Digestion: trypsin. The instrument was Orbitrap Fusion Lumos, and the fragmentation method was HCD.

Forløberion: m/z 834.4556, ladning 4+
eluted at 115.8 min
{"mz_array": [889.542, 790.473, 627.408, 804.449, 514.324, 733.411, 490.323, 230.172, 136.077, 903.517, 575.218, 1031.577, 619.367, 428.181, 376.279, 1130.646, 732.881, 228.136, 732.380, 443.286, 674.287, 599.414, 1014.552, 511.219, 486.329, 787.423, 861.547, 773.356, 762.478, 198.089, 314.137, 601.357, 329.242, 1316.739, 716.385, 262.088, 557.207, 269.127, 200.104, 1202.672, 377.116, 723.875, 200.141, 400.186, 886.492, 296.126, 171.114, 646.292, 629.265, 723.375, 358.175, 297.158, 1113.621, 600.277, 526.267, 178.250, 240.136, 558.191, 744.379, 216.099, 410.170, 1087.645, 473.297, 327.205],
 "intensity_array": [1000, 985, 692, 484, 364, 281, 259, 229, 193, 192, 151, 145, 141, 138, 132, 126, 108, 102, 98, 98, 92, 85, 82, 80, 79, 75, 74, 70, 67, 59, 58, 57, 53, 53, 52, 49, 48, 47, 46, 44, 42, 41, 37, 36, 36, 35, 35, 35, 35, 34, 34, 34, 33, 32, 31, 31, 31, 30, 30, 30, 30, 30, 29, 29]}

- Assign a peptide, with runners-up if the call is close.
  [TMT6plex]-VNAIYVPTDNM[Oxidation]VVSAAQSVVQVANENK[TMT6plex] - 99%

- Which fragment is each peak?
  - 376.279: y1
- 490.323: y2
- 619.367: y3
- 733.411: y4
- 804.449: y5
- 903.517: y6
- 1031.577: y7
- 1130.646: y8
- 1316.739: y10
- 329.242: b1
- 443.286: b2
- 514.324: b3
- 627.408: b4
- 790.473: b5
- 889.542: b6
- 1087.645: b8
- 1202.672: b9
- 473.297: y2-NH3
- 601.357: y3-H2O
- 716.385: y4-NH3
- 787.423: y5-NH3
- 886.492: y6-NH3
- 1014.552: y7-NH3
- 1113.621: y8-NH3
- 486.329: a3
- 599.414: a4
- 762.478: a5
- 861.547: a6
- 171.114: int. VA
- 198.089: int. QS-H2O
- 200.104: int. AQ
- 200.141: int. VQ-CO
- 216.099: int. QS
- 228.136: int. VQ
- 262.088: int. NM[Oxidation]
- 296.126: int. PTD-H2O
- 314.137: int. PTD
- 327.205: int. VVQ
- 358.175: int. SAAQ
- 377.116: int. DNM[Oxidation]
- 428.181: int. PTDN
- 575.218: int. PTDNM[Oxidation]
- 674.287: int. PTDNM[Oxidation]V
- 136.077: imm(Y)
- 230.172: tag ion

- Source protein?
  ABC transporter substrate-binding protein (Dhaf_2828, B8FXD3), residues 234 to 260.

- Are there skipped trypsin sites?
  No, none.

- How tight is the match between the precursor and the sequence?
  The calculated m/z equals 834.4484; accordingly, the error equals +8.6 ppm.